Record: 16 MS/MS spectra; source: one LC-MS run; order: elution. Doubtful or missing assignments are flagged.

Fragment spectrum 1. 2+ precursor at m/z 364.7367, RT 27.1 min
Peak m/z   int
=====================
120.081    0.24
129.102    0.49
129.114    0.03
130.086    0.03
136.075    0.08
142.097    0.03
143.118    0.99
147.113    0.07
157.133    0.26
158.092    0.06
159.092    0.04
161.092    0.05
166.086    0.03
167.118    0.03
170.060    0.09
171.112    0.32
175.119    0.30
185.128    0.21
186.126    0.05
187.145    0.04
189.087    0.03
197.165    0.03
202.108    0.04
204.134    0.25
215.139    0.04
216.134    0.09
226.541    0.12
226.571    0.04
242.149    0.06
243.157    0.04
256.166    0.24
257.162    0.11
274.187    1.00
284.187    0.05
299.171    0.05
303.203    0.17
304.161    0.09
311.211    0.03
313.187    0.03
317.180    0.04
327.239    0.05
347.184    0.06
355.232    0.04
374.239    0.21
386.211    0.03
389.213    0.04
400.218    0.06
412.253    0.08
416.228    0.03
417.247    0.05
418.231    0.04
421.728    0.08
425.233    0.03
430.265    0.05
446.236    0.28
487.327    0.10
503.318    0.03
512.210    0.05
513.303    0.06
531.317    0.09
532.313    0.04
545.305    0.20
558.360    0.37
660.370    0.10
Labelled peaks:
mz,ion
147.11,y1
204.13,y2
303.20,y3
374.24,y4
487.33,y5
558.36,y6
171.11,b2
242.15,b3
355.23,b4
129.10,y1-H2O
130.09,y1-NH3
143.12,a2
327.24,a4
256.17,internal AIA
Peptide matches:
* AVAIAVGK - high
PTMs: none | Organism: Fervidobacterium pennivorans
Likely also present: TSKITIGDVR (3+, m/z 363.88): y1 175.12, b2 189.09, y2 274.19, b3 317.18, y3 389.21, b4 430.27, y4 446.24, b5 531.32, y6 660.37

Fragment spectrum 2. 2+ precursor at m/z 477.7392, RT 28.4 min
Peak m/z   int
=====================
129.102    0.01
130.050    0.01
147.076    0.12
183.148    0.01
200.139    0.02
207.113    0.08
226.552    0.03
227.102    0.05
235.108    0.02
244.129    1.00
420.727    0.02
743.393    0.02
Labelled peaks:
mz,ion
129.10,y1-H2O
200.14,a2
Peptide matches:
* NLC[Carbamidomethyl]SVYAK - low

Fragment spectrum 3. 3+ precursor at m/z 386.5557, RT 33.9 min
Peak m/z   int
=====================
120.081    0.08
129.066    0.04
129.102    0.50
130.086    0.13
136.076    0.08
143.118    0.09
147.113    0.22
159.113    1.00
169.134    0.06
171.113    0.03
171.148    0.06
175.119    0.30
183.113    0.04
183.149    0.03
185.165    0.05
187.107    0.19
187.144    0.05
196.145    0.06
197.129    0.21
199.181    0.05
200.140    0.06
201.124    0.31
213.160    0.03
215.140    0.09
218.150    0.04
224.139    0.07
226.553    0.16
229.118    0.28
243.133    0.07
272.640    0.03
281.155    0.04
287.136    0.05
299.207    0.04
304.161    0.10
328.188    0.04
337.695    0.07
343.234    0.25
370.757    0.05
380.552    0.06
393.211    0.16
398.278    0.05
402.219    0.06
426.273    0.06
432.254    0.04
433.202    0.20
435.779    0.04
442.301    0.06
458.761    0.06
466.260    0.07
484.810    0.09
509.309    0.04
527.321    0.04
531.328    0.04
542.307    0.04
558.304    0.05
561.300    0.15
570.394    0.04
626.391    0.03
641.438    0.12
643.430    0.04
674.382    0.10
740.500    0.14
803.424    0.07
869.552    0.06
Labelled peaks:
mz,ion
175.12,y1
304.16,y2
433.20,y3
561.30,y4
281.16,y4^2+
674.38,y5
337.70,y5^2+
803.42,y6
402.22,y6^2+
458.76,y7^2+
287.14,y2-NH3
272.64,y4-NH3^2+
393.21,y6-H2O^2+
224.14,b2-H2O
466.26,b4-H2O
380.55,precursor-H2O^3+
Peptide matches:
* QLIELKEER - high
PTMs: none | Organism: Fervidobacterium pennivorans
Likely also present: SVVEVAKVPVK (3+, m/z 385.58): y1 147.11, b2 187.11, y3 343.23, y4 442.30, y5 570.39, y6 641.44, y7 740.50

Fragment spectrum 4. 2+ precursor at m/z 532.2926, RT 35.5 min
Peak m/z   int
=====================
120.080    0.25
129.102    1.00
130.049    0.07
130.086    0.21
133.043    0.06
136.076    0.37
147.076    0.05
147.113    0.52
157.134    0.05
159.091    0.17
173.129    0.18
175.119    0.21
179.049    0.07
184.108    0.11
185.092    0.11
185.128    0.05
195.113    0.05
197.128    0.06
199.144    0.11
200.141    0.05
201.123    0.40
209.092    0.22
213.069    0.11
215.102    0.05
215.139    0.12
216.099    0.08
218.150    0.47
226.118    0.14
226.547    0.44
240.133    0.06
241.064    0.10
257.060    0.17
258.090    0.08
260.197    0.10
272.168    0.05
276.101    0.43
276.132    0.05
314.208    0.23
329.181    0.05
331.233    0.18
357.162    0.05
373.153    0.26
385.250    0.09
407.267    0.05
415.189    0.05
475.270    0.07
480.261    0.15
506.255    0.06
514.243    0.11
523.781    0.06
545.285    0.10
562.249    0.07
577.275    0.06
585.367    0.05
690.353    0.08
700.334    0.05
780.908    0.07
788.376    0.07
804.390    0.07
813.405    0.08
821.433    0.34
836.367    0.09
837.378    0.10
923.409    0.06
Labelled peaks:
mz,ion
147.11,y1
260.20,y2
407.27,y3
821.43,y7
475.27,y8^2+
415.19,b4
804.39,b7
129.10,y1-H2O
130.09,y1-NH3
226.12,b2-NH3
272.17,a3
523.78,precursor-NH3^2+
120.08,imm F
Peptide matches:
* NKGDELFLK - high
PTMs: none | Organism: Fervidobacterium pennivorans

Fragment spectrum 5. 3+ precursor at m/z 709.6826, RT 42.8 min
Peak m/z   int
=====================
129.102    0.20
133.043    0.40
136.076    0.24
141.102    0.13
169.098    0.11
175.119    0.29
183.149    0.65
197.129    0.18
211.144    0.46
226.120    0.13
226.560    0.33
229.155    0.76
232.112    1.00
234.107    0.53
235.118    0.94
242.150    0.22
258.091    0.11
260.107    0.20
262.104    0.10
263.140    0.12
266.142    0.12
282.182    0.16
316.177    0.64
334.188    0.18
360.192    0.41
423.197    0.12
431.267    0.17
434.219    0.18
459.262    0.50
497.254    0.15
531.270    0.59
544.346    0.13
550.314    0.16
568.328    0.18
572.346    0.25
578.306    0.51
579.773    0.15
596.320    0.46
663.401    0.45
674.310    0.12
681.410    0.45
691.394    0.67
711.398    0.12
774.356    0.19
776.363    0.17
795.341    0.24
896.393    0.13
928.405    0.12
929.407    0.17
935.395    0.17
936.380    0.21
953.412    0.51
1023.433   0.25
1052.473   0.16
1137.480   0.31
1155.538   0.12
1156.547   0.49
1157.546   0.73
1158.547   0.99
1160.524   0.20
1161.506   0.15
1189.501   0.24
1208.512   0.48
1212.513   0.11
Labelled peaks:
mz,ion
175.12,y1
795.34,y8
896.39,y9
953.41,y10
1052.47,y11
1212.51,y12
242.15,b2
935.40,y10-H2O
936.38,y10-NH3
133.04,imm C(cam)
136.08,imm Y
Peptide matches:
* LQKPSVYVC[Carbamidomethyl]VGTGC[Carbamidomethyl]TASGSR - fairly high
PTMs: carbamidomethylation on C9 and carbamidomethylation on C14 | Organism: Fervidobacterium pennivorans

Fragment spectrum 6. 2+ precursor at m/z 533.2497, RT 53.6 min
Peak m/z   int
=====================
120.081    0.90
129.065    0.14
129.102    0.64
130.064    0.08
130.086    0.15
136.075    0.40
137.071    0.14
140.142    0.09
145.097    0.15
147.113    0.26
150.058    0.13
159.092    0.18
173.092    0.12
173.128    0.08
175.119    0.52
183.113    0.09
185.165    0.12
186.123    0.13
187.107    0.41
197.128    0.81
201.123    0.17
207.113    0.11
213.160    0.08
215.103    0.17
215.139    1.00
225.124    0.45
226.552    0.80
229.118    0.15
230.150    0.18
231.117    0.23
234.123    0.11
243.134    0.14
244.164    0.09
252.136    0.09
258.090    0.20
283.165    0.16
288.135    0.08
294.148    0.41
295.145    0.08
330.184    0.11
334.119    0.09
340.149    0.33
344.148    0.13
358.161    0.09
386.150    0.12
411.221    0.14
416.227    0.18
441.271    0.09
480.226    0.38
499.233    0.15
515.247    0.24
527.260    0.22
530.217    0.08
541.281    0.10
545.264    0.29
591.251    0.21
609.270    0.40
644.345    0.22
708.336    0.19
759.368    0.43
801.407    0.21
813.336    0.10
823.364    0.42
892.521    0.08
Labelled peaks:
mz,ion
147.11,y1
294.15,y2
480.23,y3
609.27,y4
708.34,y5
823.36,y6
243.13,b2
358.16,b3
129.10,y1-H2O
130.09,y1-NH3
230.15,y2-CH4SO
416.23,y3-CH4SO
759.37,y6-CH4SO
225.12,b2-H2O
340.15,b3-H2O
215.14,a2
159.09,imm W
Peptide matches:
* ELDVEWM[Oxidation]K - high
PTMs: oxidation on M7 | Organism: Fervidobacterium pennivorans

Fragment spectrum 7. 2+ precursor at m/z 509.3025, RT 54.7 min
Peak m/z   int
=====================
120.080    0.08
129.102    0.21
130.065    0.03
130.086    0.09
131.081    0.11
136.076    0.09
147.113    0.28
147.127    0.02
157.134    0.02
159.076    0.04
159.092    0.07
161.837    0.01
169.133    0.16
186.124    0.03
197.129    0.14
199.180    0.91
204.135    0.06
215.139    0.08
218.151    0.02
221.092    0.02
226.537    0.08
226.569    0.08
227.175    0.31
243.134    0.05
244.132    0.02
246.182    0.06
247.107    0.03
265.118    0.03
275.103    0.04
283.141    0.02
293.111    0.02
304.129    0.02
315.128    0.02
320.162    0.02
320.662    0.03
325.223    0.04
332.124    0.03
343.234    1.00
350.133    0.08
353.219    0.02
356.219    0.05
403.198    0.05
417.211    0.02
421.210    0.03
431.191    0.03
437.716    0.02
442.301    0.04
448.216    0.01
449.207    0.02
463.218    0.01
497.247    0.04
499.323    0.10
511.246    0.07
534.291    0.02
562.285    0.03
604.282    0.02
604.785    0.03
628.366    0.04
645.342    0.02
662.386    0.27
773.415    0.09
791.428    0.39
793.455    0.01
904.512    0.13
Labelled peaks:
mz,ion
147.11,y1
246.18,y2
343.23,y3
442.30,y4
499.32,y5
662.39,y6
791.43,y7
904.51,y8
227.18,b2
356.22,b3
129.10,y1-H2O
130.09,y1-NH3
325.22,y3-H2O
773.42,y7-H2O
199.18,a2
169.13,internal VP-CO
197.13,internal VP
215.14,internal LE-CO
221.09,internal YG
243.13,internal LE
265.12,internal EY-CO
275.10,internal EY-H2O
293.11,internal EY
320.16,internal YGV
332.12,internal EYG-H2O
350.13,internal EYG
353.22,internal GVPV
417.21,internal YGVP
463.22,internal LEYG
136.08,imm Y
Peptide matches:
* LLEYGVPVK - high
PTMs: none | Organism: Fervidobacterium pennivorans

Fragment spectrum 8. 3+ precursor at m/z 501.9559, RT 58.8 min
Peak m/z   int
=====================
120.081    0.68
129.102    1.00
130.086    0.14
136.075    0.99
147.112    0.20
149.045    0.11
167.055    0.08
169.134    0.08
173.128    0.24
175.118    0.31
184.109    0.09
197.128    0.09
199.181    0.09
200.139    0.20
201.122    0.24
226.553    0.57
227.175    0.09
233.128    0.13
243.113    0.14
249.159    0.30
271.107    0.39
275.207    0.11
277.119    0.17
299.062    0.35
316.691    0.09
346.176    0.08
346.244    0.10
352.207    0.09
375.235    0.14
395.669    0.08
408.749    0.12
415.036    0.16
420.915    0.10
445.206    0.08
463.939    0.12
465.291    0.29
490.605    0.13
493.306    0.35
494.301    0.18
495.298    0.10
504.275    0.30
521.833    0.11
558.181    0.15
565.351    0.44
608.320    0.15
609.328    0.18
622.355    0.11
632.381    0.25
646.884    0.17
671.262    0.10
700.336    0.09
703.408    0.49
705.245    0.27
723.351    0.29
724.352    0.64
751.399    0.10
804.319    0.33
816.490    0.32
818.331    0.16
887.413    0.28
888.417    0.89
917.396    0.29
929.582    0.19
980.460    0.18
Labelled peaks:
mz,ion
175.12,y1
375.24,y3
504.28,y4
316.69,y5^2+
703.41,y6
352.21,y6^2+
816.49,y7
408.75,y7^2+
929.58,y8
465.29,y8^2+
521.83,y9^2+
565.35,y10^2+
646.88,y11^2+
463.94,y12^3+
184.11,a2
136.08,imm Y
Peptide matches:
* NPYSILLAKETVR - high
PTMs: none | Organism: Fervidobacterium pennivorans

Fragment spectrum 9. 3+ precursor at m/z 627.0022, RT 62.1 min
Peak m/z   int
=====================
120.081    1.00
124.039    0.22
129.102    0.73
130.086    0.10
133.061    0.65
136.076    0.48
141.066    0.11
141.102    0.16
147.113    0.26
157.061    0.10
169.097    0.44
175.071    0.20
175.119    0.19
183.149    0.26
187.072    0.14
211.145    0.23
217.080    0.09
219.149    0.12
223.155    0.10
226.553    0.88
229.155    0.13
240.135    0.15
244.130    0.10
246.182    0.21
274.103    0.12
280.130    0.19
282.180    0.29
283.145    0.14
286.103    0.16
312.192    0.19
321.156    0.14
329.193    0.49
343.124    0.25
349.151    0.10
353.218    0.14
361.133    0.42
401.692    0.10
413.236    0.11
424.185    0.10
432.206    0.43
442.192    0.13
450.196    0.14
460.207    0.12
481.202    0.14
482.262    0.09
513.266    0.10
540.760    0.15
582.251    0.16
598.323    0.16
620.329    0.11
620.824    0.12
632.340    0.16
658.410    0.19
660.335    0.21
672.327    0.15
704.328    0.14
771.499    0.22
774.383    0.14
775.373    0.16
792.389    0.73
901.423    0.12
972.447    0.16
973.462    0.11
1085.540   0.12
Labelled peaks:
mz,ion
147.11,y1
246.18,y2
658.41,y6
771.50,y7
704.33,b12^2+
129.10,y1-H2O
130.09,y1-NH3
229.16,y2-NH3
141.07,b2-CH4SO
Peptide matches:
* GM[Oxidation]KEKEM[Oxidation]EIIADLIVK - fairly high
PTMs: oxidation on M2 and oxidation on M7 | Organism: Fervidobacterium pennivorans

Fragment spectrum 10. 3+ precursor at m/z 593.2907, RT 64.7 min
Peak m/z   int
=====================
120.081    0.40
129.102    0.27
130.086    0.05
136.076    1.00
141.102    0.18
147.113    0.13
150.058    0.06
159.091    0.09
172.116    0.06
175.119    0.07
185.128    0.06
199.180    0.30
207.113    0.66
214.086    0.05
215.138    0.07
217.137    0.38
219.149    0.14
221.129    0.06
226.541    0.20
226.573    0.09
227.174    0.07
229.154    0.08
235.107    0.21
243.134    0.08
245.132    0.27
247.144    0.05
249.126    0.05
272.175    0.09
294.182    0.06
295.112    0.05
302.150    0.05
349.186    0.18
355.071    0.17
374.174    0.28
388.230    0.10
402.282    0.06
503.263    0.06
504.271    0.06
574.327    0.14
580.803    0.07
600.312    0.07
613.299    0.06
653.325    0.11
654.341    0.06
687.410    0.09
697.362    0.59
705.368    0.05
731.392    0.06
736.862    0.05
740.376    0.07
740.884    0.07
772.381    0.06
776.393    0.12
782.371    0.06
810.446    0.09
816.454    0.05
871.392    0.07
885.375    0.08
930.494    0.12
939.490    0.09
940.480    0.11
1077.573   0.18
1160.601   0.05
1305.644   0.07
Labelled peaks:
mz,ion
147.11,y1
402.28,y3
574.33,y5
687.41,y6
816.45,y7
930.49,y8
1077.57,y9
736.86,y12^2+
772.38,y13^2+
235.11,b2
129.10,y1-H2O
130.09,y1-NH3
229.15,y2-NH3
1160.60,y10-CH4SO
740.38,y13-CH4SO^2+
207.11,a2
120.08,imm F
136.08,imm Y
740.88,y13-CH4SO^2+ isotope
Peptide matches:
* AYATFM[Oxidation]FNELGDRVK - high
PTMs: oxidation on M6 | Organism: Fervidobacterium pennivorans
Likely also present: MLEIPPDVGGR (2+, m/z 592.31): y1 175.12, b2 245.13, b3 374.17, y4 388.23, y6 600.31, y7 697.36, y8 810.45, y9 939.49

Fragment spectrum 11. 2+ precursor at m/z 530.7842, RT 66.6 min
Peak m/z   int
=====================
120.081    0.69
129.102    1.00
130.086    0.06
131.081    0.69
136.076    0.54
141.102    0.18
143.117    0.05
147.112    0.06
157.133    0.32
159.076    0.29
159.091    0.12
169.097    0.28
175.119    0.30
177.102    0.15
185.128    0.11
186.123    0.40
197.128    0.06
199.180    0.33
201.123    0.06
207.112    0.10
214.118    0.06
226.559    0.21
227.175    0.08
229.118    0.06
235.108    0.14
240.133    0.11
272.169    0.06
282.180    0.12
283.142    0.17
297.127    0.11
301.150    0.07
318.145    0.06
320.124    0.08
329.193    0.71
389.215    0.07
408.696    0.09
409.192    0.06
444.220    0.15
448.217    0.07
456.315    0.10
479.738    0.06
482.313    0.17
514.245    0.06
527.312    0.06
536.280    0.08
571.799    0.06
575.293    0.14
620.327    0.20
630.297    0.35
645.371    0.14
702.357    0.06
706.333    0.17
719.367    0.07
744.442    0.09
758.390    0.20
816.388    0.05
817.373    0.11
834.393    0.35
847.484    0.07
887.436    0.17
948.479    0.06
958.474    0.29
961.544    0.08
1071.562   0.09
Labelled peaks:
mz,ion
175.12,y1
389.22,y3
575.29,y4
706.33,y5
834.39,y6
227.18,b2
816.39,y6-H2O
817.37,y6-NH3
408.70,y6-H2O^2+
199.18,a2
159.09,imm W
Peptide matches:
* LIQMWVDR - high
PTMs: none | Organism: Fervidobacterium pennivorans

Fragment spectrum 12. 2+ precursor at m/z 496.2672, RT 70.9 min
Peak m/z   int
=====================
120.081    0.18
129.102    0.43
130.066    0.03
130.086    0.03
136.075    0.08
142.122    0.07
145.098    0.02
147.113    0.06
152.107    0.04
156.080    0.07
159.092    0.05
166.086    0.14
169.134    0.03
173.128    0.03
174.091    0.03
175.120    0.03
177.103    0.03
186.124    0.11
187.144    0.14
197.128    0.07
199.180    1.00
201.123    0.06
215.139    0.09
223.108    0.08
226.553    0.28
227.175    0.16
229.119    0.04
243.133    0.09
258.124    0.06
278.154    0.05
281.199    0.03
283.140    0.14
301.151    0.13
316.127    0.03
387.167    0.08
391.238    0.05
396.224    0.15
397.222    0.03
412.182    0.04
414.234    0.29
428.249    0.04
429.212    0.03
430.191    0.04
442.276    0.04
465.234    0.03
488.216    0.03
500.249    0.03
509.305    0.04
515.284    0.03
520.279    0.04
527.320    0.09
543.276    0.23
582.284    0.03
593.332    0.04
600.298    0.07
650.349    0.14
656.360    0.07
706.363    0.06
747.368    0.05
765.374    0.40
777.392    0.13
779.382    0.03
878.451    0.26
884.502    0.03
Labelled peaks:
mz,ion
147.11,y1
278.15,y2
391.24,y3
520.28,y4
706.36,y5
777.39,y6
878.45,y7
215.14,b2
129.10,y1-H2O
130.09,y1-NH3
197.13,b2-H2O
187.14,a2
159.09,imm W
Peptide matches:
* LTAWELMK - high
PTMs: none | Organism: Fervidobacterium pennivorans

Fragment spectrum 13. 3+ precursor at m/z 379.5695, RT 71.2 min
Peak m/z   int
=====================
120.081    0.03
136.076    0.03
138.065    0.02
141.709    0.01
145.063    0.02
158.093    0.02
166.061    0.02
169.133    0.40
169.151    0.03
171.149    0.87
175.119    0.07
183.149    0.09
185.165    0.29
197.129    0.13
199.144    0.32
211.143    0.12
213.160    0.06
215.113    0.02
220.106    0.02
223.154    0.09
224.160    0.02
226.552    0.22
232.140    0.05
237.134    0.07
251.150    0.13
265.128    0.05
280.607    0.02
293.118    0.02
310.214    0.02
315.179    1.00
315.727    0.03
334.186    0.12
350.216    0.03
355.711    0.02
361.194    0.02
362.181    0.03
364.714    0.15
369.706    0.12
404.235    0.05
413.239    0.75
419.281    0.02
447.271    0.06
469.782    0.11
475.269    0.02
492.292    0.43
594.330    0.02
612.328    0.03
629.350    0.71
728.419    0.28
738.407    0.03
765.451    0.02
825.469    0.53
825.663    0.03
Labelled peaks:
mz,ion
175.12,y1
232.14,y2
492.29,y4
629.35,y5
315.18,y5^2+
728.42,y6
364.71,y6^2+
825.47,y7
413.24,y7^2+
469.78,y8^2+
199.14,b2
158.09,y1-NH3
215.11,y2-NH3
362.18,y3-NH3
475.27,y4-NH3
612.33,y5-NH3
171.15,a2
169.13,internal PV-CO
183.15,internal IP-CO
185.17,internal VI-CO
197.13,internal PV
211.14,internal IP
213.16,internal VI
223.15,internal HL-CO
237.13,internal VH
251.15,internal HL
310.21,internal VIP
334.19,internal PVH
350.22,internal VHL
447.27,internal IPVH
120.08,imm F
224.16,internal HL-CO isotope
Peptide matches:
* VVIPVHLFGR - high
PTMs: none | Organism: Fervidobacterium pennivorans

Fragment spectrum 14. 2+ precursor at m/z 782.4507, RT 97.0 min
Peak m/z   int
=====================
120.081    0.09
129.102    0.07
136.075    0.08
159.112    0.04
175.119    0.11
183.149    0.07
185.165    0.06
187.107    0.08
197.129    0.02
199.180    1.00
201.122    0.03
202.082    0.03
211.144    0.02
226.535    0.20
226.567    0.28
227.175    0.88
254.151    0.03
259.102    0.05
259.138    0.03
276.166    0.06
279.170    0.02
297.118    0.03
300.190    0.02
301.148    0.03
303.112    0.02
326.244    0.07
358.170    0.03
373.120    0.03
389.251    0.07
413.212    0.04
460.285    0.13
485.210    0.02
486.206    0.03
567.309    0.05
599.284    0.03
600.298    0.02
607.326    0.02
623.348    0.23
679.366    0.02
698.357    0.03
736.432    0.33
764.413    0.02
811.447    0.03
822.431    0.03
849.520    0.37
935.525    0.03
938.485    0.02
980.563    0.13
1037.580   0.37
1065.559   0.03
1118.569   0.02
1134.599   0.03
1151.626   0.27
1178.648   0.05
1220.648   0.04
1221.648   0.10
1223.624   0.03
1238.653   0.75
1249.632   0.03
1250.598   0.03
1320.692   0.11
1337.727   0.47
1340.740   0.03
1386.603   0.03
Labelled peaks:
mz,ion
175.12,y1
276.17,y2
389.25,y3
460.29,y4
623.35,y5
736.43,y6
849.52,y7
980.56,y8
1037.58,y9
1151.63,y10
1238.65,y11
1337.73,y12
227.18,b2
326.24,b3
259.14,y2-NH3
1134.60,y10-NH3
1220.65,y11-H2O
1320.69,y12-NH3
567.31,b6-NH3
698.36,b7-NH3
811.45,b8-NH3
199.18,a2
159.11,internal VS-CO
187.11,internal VS
202.08,internal SN
259.10,internal SNG
300.19,internal IVS
301.15,internal VSN
303.11,internal NGM
358.17,internal VSNG
136.08,imm Y
Peptide matches:
* LIVSNGMILYALTR - high
PTMs: none | Organism: Fervidobacterium pennivorans

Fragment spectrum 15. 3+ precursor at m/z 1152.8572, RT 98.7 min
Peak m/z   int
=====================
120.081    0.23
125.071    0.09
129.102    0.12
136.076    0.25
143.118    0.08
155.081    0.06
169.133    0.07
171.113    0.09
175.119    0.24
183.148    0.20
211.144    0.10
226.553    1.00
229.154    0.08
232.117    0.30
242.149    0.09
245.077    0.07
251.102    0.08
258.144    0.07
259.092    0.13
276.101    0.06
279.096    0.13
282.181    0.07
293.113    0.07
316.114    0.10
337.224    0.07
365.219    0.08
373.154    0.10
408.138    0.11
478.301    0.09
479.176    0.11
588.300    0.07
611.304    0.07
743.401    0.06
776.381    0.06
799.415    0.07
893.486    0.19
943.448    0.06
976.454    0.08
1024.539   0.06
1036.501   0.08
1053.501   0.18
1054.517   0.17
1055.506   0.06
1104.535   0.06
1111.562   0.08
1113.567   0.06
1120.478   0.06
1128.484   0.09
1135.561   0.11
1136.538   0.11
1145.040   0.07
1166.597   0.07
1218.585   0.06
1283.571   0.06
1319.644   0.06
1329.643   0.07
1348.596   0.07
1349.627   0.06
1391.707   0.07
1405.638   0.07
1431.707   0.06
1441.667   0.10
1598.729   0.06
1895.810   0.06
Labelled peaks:
mz,ion
893.49,y8
1053.50,y9
1166.60,y10
1329.64,y11
279.10,b2
408.14,b3
479.18,b4
129.10,y1-H2O
229.15,y2-NH3
251.10,a2
136.08,imm Y
Peptide matches:
* YDEAVAIGLLDC[Carbamidomethyl]IEC[Carbamidomethyl]GSC[Carbamidomethyl]TYIC[Carbamidomethyl]PANVEHVK - low

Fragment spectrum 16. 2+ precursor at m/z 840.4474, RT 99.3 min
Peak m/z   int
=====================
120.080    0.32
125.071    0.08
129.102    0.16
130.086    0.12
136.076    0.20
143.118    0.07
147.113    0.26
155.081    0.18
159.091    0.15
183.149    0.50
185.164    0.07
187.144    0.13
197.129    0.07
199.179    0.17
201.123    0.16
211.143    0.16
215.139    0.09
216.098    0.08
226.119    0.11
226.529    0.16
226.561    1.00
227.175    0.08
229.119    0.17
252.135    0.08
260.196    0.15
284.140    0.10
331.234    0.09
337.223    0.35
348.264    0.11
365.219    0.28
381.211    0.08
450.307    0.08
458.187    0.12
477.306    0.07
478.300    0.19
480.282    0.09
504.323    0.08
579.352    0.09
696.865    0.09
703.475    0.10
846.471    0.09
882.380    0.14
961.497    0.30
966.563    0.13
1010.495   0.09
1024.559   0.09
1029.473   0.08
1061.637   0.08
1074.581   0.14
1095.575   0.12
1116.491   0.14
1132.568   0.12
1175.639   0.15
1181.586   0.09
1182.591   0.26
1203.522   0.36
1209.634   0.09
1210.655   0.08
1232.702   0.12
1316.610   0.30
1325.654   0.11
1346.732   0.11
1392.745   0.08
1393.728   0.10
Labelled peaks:
mz,ion
147.11,y1
260.20,y2
331.23,y3
966.56,y8
229.12,b2
129.10,y1-H2O
130.09,y1-NH3
201.12,a2
120.08,imm F
Peptide matches:
* LDIENEFDFIIALK - fairly high
PTMs: none | Organism: Fervidobacterium pennivorans

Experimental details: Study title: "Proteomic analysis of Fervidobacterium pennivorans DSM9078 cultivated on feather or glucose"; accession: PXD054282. The sample analysed here came from Fervidobacterium pennivorans DSM 9078. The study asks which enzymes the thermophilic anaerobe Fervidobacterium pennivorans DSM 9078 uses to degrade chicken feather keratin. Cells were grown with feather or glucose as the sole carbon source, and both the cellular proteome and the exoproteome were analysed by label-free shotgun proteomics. The sample: strain: DSM 9078; genome: CP003260. Protease used: trypsin. Measured on Orbitrap Exploris 480.